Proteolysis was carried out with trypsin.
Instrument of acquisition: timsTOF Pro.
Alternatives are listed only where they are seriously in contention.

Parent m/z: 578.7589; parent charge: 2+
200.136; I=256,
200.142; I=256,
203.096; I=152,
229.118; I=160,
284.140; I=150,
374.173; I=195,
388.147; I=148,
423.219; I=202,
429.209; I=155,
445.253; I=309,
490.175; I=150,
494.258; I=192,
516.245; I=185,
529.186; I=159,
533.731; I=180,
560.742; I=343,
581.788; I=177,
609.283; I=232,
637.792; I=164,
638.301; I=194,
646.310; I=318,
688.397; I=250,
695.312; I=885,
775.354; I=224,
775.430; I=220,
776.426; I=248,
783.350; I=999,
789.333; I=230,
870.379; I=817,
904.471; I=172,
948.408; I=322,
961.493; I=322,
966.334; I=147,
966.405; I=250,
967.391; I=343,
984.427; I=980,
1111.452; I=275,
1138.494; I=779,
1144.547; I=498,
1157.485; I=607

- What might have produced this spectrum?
    TANSSSDAFEK [very strong]

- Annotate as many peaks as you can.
  y7 at 783.350 | y9 at 984.427 | y8 at 870.379 | y9-NH3 at 967.391 | y9-H2O at 966.405 | y5 at 609.283 | y3 at 423.219 | y4 at 494.258

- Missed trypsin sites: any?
  None.

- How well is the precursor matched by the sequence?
  A theoretical m/z of 578.7595 puts the error at -1.0 ppm.

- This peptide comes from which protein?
  Protein MLP2 (MLP2, P40457), residues 1377 to 1387.

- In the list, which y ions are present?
  y3, y4, y5, y7, y8 and y9.